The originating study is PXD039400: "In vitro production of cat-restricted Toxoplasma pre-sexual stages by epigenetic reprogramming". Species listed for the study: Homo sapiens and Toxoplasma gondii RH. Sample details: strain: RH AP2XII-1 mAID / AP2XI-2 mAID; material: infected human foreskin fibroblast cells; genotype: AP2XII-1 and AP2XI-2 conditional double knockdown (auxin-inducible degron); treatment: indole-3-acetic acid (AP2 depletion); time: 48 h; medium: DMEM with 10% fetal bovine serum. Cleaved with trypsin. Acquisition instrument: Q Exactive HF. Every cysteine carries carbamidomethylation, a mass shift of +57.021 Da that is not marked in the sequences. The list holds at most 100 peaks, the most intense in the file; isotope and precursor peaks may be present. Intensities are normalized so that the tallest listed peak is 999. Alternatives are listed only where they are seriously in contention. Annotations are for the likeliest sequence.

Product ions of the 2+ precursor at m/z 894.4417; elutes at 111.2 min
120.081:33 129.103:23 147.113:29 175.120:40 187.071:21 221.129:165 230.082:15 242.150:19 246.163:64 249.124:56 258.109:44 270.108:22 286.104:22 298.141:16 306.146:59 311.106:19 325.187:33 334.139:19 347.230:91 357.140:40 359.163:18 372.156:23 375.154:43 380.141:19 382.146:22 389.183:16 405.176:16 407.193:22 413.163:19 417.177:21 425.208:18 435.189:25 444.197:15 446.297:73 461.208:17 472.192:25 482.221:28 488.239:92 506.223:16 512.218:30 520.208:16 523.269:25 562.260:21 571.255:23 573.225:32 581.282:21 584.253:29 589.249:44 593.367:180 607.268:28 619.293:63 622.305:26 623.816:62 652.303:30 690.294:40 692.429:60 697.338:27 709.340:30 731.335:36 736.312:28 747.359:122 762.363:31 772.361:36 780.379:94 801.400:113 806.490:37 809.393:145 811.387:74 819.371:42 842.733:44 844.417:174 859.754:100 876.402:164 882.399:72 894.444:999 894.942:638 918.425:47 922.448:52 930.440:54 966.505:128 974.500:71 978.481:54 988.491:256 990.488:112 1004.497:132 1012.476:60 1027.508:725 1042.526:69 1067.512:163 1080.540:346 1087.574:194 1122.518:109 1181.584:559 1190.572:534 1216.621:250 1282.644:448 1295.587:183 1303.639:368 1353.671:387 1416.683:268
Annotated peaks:
  147.11 y1
  347.23 y3
  446.30 y4
  593.37 y5
  692.43 y6
  806.49 y7
  966.51 y8
  1080.54 y9
  1181.58 y10
  1282.64 y11
  1353.67 y12
  249.12 b2
  306.15 b3
  435.19 b4
  506.22 b5
  607.27 b6
  129.10 y1-H2O
  417.18 b4-H2O
  221.13 a2
  407.19 a4
  258.11 int(GEA)
  334.14 int(FGE)
  405.18 int(FGEA)
  120.08 F immonium
Candidate peptides:
  TFGEATTNCNVFVTVK	99%
Mods: only the fixed ones
Molecular formula: C78H122N20O26S
Precursor mass error: +7.2 ppm
Matched intensity: 27%
Backbone bonds with an ion: 13 of 15
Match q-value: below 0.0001
Order not fixed by the main ion series: T1-F2, T14-V15